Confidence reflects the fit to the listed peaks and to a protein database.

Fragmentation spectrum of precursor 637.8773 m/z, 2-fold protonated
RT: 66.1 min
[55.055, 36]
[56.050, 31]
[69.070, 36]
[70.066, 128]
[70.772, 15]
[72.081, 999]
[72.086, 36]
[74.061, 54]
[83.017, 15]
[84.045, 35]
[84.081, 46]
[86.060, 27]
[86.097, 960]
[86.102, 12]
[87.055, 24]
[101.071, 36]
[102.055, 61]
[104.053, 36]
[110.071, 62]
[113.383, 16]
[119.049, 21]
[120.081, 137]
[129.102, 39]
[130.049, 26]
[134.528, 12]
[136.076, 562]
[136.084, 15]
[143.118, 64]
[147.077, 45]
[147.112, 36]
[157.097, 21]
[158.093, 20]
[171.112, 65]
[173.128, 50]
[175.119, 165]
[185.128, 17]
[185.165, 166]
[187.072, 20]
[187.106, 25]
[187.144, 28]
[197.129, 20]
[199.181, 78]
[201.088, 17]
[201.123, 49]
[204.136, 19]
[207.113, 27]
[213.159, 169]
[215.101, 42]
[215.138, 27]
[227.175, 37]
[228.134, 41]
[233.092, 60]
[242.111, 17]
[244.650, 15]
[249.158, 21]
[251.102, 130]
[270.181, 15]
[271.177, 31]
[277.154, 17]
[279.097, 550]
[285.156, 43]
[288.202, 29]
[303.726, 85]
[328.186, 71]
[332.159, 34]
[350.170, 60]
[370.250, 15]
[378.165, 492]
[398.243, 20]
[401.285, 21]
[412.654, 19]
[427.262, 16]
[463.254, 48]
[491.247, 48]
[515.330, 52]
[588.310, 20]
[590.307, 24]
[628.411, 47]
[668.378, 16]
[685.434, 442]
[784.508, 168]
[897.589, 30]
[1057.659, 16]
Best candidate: YDVLVGINLLR (prob. 99%)
Mods: none
Elemental formula: C59H99N15O16
Calculated monoisotopic mass: 1273.7394 Da
Error: +0.5 ppm
Intensity explained: 78%
Taxon: Fructobacillus tropaeoli
Measured neutral mass: 1273.740 Da
Residues the ladder does not order: Y1-D2
Annotated peaks: {"y1": 175.12, "y2": 288.20, "y3": 401.29, "y4": 515.33, "y5": 628.41, "y6": 685.43, "y7": 784.51, "y8": 897.59, "b2": 279.10, "b3": 378.17, "b4": 491.25, "b5": 590.31, "y1-NH3": 158.09, "y2-NH3": 271.18, "a2": 251.10, "a3": 350.17, "a4": 463.25, "internal VG-CO": 129.10, "internal GI-CO": 143.12, "internal VG": 157.10, "internal GI": 171.11, "internal VL-CO": 185.17, "internal DV-CO": 187.11, "internal LL-CO": 199.18, "internal VL": 213.16, "internal DV": 215.10, "internal LL": 227.18, "internal IN": 228.13, "internal LVG": 270.18, "internal GIN": 285.16, "internal DVL": 328.19, "imm V": 72.08, "imm L/I": 86.10, "imm N": 87.06, "imm Y": 136.08}

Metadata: Organism(s): Fructobacillus tropaeoli. Sample conditions: strain: CRL 2034; material: cell-free extract; medium: MRSf; time: 24 h growth; extract: size-exclusion chromatography selenium peak fraction, trypsin digest. The protein sample was treated with trypsin for digestion. MS2 spectra: HCD, acquired on Q Exactive HF.